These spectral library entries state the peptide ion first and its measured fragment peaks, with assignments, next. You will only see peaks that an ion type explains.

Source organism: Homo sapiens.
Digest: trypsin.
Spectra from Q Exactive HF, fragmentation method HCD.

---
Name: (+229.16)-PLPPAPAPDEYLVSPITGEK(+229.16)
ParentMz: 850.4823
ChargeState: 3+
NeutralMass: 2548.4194
peaks:
  136.076: 398  # immonium Y
  141.102: 60  # int PA-CO
  157.097: 63  # int SP-CO
  169.097: 97  # int PA
  183.149: 222  # int LP-CO
  185.092: 140  # int SP
  211.144: 92  # int LP
  213.087: 399  # int PD
  230.170: 531  # cleaved tag
  245.077: 70  # int DE
  266.150: 63  # int PPA
  342.130: 730  # int PDE
  376.276: 356  # y1
  381.177: 124  # int PAPD
  412.312: 227  # a2
  434.240: 145  # int PPAPA
  440.307: 838  # b2
  505.193: 167  # int PDEY
  505.318: 109  # y2
  510.220: 165  # int PAPDE
  537.360: 85  # b3
  562.340: 395  # y3
  663.388: 577  # y4
  677.455: 218  # a5
  705.450: 906  # b5
  776.471: 121  # y5
  845.545: 167  # a7
  873.536: 999  # b7
  960.557: 330  # y7
  1059.626: 122  # y8
  1214.663: 157  # b10
Conf.: 0.99

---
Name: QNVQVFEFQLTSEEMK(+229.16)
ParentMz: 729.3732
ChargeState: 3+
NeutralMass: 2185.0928
peaks:
  120.081: 999  # immonium F
  230.170: 549  # cleaved tag
  243.109: 102  # b2
  325.151: 154  # b3-NH3
  342.177: 158  # b3
  376.276: 701  # y1
  453.210: 112  # b4-NH3
  507.316: 390  # y2
  552.279: 157  # b5-NH3
  636.359: 220  # y3
  765.401: 121  # y4
  852.434: 178  # y5
  953.481: 116  # y6
Conf.: 0.99

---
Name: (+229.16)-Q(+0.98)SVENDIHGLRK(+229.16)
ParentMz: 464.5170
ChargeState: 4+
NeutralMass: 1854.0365
peaks:
  110.072: 419  # immonium H
  195.088: 60  # int HG
  230.170: 638  # cleaved tag
  251.150: 50  # int IH
  280.519: 95  # y5(3+)
  331.218: 130  # a1
  351.745: 253  # y4(2+)
  359.212: 437  # b1
  376.276: 199  # y1
  411.761: 157  # y5-NH3(2+)
  418.250: 231  # a2
  420.274: 448  # y5(2+)
  428.234: 146  # b2-H2O
  446.245: 999  # b2
  476.816: 317  # y6(2+)
  515.351: 53  # y2-NH3
  517.318: 241  # a3
  527.303: 65  # b3-H2O
  534.330: 116  # y7(2+)
  545.313: 337  # b3
  582.838: 39  # y8-NH3(2+)
  591.352: 108  # y8(2+)
  646.359: 54  # a4
  647.361: 59  # y9-NH3(2+)
  655.872: 57  # y9(2+)
  674.355: 185  # b4
  685.455: 212  # y4-NH3
  903.426: 125  # b6
Conf.: 0.99

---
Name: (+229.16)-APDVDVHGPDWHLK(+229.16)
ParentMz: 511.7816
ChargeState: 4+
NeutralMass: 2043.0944
peaks:
  110.072: 999  # immonium H
  155.081: 50  # int GP
  159.092: 142  # immonium W
  195.088: 102  # int HG
  213.087: 87  # int PD
  223.155: 51  # int HL-CO
  230.170: 368  # cleaved tag
  237.135: 76  # int VH
  251.150: 47  # int HL
  270.108: 107  # int GPD
  273.212: 115  # a1
  301.207: 280  # b1
  313.713: 131  # y3(2+)
  324.146: 96  # int WH
  376.276: 509  # y1
  398.239: 89  # y4-NH3(2+)
  407.168: 108  # int HGPD
  427.183: 55  # int PDVD
  489.360: 598  # y2
  612.356: 75  # b4
  626.419: 140  # y3
  727.382: 691  # b5
  826.451: 148  # b6
Conf.: 0.99